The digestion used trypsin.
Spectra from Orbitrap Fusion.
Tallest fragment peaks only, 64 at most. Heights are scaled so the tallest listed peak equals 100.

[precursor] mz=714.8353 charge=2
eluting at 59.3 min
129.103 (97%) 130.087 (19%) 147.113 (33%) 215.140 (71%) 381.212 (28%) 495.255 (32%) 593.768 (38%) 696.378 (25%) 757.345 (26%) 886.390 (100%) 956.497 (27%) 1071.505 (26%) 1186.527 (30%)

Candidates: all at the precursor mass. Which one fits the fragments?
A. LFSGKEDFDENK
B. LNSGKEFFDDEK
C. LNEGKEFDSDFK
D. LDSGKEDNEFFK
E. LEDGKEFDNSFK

Answer: E
The b and y ions that match come to 1 for A, 1 for B, 1 for C, 1 for D and 8 for E.

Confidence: secure, 99%
Peak identities: 129.103 is y1-H2O | 130.087 is y1-NH3 | 147.113 is y1 | 215.140 is a2 | 381.212 is y3 | 495.255 is y4 | 593.768 is y10++ | 757.345 is y6 | 886.390 is y7 | 1071.505 is y9 | 1186.527 is y10